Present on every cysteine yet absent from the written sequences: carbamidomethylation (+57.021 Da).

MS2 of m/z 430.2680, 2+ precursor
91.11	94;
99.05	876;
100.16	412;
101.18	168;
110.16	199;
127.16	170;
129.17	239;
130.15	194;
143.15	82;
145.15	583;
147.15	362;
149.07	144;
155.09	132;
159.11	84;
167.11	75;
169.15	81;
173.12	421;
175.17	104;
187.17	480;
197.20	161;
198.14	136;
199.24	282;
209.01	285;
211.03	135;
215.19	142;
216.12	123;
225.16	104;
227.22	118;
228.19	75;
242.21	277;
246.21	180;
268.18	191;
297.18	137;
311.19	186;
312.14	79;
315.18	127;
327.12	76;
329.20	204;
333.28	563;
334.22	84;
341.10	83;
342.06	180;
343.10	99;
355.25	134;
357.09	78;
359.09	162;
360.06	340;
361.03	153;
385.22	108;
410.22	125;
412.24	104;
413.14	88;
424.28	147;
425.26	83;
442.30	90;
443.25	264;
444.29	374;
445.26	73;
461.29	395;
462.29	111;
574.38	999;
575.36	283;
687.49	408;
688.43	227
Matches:
  ATIIQSVK [high]
Modifications: none; Molecular formula: C38H70N10O12; Theoretical neutral mass: 858.5175 Da; Error: +4.6 ppm; Share of listed intensity explained: 40%; Cleavages seen: 6 of 7; Taxon: Trypanosoma brucei; Measured neutral mass: 858.521 Da; Order not shown by the fragments: A1-T2
What each peak is:
y1	147.15
y2	246.21
y3	333.28
y4	461.29
y5	574.38
y6	687.49
b2	173.12
y1-H2O	129.17
y3-H2O	315.18
y4-H2O	443.25
b2-H2O	155.09
b3-H2O	268.18
a2	145.15
y4 iso1	462.29
y5 iso1	575.36
y6 iso1	688.43

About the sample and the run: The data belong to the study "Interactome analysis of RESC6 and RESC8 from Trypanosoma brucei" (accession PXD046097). Sample: Trypanosoma brucei. The study asks how the organizer protein RESC14 shapes protein interactions within the RNA editing substrate binding complex in Trypanosoma brucei mitochondria. RESC6 and RESC8 were TurboID-tagged in a RESC14 RNAi background, biotinylated mitochondrial proteins were pulled down with streptavidin, and the parental 29-13 cells served as the negative control. The sample: strain: procyclic form 29-13; material: mitochondrial extract; extract: streptavidin pulldown of biotinylated proteins; genotype: RESC8-TurboID, RESC14 RNAi. Cleavage enzyme: trypsin. The fragmentation method was HCD, and the measurements were made on Orbitrap Fusion Lumos. The fragment scans are low resolution (about ±0.5 m/z).